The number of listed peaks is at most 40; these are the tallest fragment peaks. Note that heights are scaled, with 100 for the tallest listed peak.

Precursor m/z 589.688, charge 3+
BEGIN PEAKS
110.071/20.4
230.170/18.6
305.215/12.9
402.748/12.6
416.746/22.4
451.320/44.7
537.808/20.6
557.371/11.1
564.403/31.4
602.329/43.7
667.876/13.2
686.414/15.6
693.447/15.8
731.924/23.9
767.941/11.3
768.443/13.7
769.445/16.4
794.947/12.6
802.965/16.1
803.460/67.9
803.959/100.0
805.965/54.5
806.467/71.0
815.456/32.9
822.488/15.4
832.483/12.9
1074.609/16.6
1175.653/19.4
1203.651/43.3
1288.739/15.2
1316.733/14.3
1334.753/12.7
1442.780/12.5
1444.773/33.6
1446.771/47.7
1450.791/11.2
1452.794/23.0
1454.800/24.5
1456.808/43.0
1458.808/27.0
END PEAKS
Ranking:
1. (+304.21)-LREEIEELK(+304.21) (0.99)
Mods: a TMTpro tag on the N-terminus and a TMTpro tag on K9; Elemental formula: C66[13C]14H137N15[15N]4O24; Calculated mass: 1766.0435 Da; Explained intensity: 36%; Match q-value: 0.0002
Peak assignments: y1 = 451.320, y2 = 564.403, y3 = 693.447, y4 = 822.488, b4 = 832.483, b4++ = 416.746, b6 = 1074.609, b6++ = 537.808, b7 = 1203.651, b7++ = 602.329, b8 = 1316.733, y7-H2O = 1175.653, b2-NH3 = 557.371, b3-NH3 = 686.414, b4-NH3 = 815.456, a8 = 1288.739, intact tag = 305.215

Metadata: The sample derives from Homo sapiens. The sample: material: cells. Digestion: trypsin. Method used for fragmentation: HCD.